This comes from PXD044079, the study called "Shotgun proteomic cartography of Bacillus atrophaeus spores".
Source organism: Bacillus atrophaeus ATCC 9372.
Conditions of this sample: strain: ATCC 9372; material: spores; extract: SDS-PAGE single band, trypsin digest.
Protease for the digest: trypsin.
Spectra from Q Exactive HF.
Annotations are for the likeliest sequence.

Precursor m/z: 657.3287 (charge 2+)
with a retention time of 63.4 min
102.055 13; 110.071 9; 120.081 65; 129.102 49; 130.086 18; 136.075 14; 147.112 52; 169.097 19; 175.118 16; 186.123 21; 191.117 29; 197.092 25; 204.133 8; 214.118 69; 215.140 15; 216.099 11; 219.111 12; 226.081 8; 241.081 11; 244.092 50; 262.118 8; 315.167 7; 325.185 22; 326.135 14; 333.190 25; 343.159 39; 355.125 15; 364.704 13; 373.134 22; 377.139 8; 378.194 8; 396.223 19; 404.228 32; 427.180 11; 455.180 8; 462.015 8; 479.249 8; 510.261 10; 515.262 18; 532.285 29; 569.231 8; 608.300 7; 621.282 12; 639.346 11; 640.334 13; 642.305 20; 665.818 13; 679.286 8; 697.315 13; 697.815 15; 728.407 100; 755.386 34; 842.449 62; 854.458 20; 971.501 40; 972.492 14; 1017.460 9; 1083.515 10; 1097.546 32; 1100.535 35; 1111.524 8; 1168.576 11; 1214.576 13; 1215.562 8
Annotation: immonium E 102.055, y(1)-H2O 129.102, y(1)-NH3 130.086, y(1) 147.112, a(2) 186.123, b(2)-NH3 197.092, b(2) 214.118, internal-NE-CO 216.099, internal-NE-H2O 226.081, internal-NE 244.092, a(3) 315.167, internal-PVQ 325.185, b(3)-NH3 326.135, y(2) 333.190, b(3) 343.159, internal-NEE-H2O 355.125, y(6)++ 364.704, internal-NEE 373.134, internal-PVQA 396.223, y(3) 404.228, b(4)-NH3 455.180, y(4)-NH3 515.262, y(4) 532.285, y(6) 728.407, y(7) 842.449, y(9)-NH3 1083.515, y(9) 1100.535, y(10) 1214.576
Proposed sequence: VNEENPVQAWK (0.99)
Modifications: none
Chemical formula: C58H88N16O19
Calculated mass: 1312.6412 Da
Source protein: Aminopeptidase (BATR1942_04990, A0ABM5LW09)
Protein positions: 179-189
Species: Bacillus atrophaeus
Precursor neutral mass: 1312.643 Da
Residues whose order the peaks leave open: P6-V7